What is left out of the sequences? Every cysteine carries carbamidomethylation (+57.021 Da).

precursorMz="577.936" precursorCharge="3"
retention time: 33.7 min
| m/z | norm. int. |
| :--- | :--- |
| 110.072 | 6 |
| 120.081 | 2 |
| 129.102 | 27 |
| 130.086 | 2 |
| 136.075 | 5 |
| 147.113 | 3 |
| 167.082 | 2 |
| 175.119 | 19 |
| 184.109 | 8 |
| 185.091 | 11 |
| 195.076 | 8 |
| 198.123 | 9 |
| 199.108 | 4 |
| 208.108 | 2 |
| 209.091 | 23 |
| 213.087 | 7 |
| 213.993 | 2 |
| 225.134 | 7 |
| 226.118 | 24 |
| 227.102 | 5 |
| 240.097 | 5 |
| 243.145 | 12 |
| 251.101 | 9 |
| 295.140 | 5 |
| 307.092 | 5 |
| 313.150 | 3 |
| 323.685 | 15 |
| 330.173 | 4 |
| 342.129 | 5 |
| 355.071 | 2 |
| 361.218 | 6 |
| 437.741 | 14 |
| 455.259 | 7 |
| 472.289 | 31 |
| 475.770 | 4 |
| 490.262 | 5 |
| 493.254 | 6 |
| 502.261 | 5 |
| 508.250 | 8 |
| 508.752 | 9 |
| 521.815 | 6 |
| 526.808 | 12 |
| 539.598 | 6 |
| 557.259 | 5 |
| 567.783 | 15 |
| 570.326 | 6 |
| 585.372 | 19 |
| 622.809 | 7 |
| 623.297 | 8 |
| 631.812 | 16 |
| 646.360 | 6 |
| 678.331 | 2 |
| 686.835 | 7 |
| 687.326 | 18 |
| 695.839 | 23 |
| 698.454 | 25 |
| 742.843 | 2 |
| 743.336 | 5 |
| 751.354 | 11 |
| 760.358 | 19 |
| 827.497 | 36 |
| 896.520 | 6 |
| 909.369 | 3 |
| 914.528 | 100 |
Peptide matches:
- DPEQQMELN(deam)RESVR [confident]
Mods: deamidation on N9
Formula: C69H114N22O28S
Organism: Homo sapiens
Peak assignments: 695.839 [y(11)(2+)], 175.119 [y(1)], 760.358 [y(12)(2+)], 687.326 [y(11)-17(2+)], 631.812 [y(10)(2+)], 567.783 [y(9)(2+)], 323.685 [y(5)(2+)], 437.741 [y(7)(2+)], 185.091 [a(2)], 751.354 [y(12)-18(2+)], 623.297 [y(10)-17(2+)], 195.076 [b(2)-18], 213.087 [b(2)], 622.809 [y(10)-18(2+)], 686.835 [y(11)-18(2+)], 539.598 [y(13)(3+)], 361.218 [y(3)], 493.254 [y(8)-18(2+)], 646.360 [y(5)], 342.129 [b(3)], 502.261 [y(8)(2+)], 490.262 [y(4)]

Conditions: Organism of origin: Homo sapiens. The proteins had been digested by trypsin. The technique used to fragment the peptides was HCD.